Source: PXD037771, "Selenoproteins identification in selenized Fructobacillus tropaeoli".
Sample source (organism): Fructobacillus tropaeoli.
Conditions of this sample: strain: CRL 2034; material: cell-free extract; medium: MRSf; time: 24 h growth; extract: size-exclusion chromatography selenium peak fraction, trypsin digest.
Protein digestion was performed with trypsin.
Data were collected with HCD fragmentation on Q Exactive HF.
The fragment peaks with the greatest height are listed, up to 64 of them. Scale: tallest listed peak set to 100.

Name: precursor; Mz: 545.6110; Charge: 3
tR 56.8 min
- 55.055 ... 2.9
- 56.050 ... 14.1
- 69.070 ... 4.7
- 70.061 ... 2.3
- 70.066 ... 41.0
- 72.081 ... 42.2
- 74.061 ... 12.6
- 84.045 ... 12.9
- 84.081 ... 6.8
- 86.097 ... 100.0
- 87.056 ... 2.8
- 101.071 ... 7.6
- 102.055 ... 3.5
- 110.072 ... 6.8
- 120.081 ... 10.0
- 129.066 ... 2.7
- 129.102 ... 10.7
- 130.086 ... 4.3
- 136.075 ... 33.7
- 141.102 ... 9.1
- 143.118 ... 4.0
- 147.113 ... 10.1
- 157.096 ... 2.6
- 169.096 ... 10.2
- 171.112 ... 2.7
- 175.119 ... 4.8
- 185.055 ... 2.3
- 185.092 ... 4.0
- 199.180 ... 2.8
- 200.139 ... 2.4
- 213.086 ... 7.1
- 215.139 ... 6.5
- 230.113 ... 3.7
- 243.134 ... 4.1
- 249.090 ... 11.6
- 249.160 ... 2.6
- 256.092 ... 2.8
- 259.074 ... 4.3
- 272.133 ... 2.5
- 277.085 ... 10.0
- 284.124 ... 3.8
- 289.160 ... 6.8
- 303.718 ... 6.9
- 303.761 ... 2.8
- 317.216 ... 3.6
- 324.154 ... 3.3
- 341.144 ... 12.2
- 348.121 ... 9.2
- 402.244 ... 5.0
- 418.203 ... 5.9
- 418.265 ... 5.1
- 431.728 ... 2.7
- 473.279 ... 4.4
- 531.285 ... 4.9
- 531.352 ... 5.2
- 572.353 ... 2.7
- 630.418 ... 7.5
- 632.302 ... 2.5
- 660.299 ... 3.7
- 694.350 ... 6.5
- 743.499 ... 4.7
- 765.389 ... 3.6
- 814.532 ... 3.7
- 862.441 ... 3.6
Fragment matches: [(70.066, "Imm-P"), (72.081, "Imm-V"), (84.045, "Imm-E-H2O"), (86.097, "Imm-L/I"), (87.056, "Imm-N"), (101.071, "Imm-Q"), (102.055, "Imm-E"), (129.102, "a2"), (136.075, "Imm-Y"), (141.102, "PA-CO internal"), (157.096, "b2"), (169.096, "PA internal"), (175.119, "y1"), (185.092, "PD-CO internal"), (213.086, "PD internal"), (215.139, "LE-CO internal"), (243.134, "LE internal"), (272.133, "y2-NH3"), (289.160, "y2"), (341.144, "PDQ internal"), (418.203, "y3"), (431.728, "y7^2"), (531.285, "y4"), (632.302, "a6"), (660.299, "b6"), (694.350, "y5"), (765.389, "y6"), (862.441, "y7")]
Candidates, best first:
1) VGYPDQIPAYLENR	very high
Modifications: none
Error: +0.7 ppm
Bonds covered: 9 of 13
Protein's organism: Fructobacillus tropaeoli
Measured neutral mass: 1633.811 Da
Looks chimeric with: M[+15.9949]EALVLTGLK (2+), giving y1 147.113, b2 277.085, y3 317.216, b3 348.121, y4 418.265, y5 531.352, y6 630.418, y7 743.499